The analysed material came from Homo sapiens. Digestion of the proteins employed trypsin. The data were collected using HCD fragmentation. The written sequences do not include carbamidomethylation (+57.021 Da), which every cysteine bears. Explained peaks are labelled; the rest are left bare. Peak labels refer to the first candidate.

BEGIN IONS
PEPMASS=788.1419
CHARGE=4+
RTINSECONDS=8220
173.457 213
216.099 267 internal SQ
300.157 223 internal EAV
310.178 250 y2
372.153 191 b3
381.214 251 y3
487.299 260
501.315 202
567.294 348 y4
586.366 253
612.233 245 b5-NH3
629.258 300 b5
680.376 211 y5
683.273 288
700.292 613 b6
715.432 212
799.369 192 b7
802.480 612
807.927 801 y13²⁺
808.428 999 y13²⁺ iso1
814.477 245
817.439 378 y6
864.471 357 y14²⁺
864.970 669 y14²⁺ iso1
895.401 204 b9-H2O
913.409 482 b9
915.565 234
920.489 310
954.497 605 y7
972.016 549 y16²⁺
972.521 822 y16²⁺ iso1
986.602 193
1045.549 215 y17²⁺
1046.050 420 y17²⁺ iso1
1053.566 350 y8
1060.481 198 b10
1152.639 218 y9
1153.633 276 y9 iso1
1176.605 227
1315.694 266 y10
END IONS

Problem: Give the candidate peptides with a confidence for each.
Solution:
  QENQEAVGGFFSQIGELYVVHHLWAYK, confident
Probable second peptide in the scan: KPLVIIAEDVDGEALSTLVLNR (3+, m/z 789.12): y4 501.315, y7 802.480, y8 915.565, y9 986.602